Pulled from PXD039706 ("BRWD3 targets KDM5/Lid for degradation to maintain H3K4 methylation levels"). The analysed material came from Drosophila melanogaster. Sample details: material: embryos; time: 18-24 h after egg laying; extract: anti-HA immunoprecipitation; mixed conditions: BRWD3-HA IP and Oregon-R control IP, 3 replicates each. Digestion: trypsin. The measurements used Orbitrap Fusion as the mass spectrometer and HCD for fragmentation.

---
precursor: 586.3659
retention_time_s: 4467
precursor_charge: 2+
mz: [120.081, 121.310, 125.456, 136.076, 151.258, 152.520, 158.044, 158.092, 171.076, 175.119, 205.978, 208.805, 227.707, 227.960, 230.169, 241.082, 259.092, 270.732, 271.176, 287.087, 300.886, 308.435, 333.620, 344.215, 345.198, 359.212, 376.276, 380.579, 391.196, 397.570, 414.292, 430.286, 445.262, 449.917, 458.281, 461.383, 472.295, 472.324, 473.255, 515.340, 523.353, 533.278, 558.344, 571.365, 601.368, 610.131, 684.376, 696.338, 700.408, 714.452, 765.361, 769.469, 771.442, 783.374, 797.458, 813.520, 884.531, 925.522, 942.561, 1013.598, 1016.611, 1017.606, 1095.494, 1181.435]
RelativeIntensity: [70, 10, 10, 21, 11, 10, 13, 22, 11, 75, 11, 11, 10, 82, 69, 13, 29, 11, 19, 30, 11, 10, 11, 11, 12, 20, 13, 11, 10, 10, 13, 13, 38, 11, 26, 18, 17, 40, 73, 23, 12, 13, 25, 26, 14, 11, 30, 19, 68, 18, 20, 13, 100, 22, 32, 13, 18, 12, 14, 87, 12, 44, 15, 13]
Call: (tmt)-EVIEAILR (prob. 99%)
PTMs: a TMT 6/10/11-plex tag on the N-terminus; Calculated mass: 1170.7175 Da; Mass error: -0.2 ppm; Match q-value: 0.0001; Observed mass: 1170.717 Da
Peak annotations: 158.092 y1-NH3+; 175.119 y1+; 230.169 intact tag; 271.176 y2-NH3+; 359.212 b1+; 430.286 a2+; 458.281 b2+; 472.324 y4+; 571.365 b3+; 601.368 y5+; 700.408 b4+; 714.452 y6+; 771.442 b5+; 813.520 y7+; 884.531 b6+